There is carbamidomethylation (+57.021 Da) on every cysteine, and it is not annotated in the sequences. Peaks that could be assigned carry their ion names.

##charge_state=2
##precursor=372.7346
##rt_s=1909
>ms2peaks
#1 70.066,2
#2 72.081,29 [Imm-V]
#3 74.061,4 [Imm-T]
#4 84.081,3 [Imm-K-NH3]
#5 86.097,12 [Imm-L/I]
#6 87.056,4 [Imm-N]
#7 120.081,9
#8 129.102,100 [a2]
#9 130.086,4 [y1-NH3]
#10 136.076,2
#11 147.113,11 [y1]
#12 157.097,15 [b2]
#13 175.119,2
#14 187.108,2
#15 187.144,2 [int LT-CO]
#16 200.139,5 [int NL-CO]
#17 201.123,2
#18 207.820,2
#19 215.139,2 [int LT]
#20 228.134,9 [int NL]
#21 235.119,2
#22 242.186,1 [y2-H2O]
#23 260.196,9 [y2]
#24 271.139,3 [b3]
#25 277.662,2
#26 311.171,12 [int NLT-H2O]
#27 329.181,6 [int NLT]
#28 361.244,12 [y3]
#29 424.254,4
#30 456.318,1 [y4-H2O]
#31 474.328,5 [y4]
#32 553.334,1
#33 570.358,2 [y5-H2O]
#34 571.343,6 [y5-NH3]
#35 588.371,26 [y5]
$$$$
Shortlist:
1) GVNLTIK 99%
Modified residues: none | Theoretical neutral mass: 743.4541 Da | Bonds covered: 5 of 6 | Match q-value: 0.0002 | From protein: Fe-S cluster assembly ATP-binding protein (RAM_14390, A0A9R0U870) | Location: 25-31 | Order not shown by the fragments: G1-V2

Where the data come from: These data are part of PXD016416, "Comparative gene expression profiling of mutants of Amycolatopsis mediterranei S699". The analysed material came from Amycolatopsis mediterranei S699. Proteins were proteolysed with trypsin. Run on Q Exactive.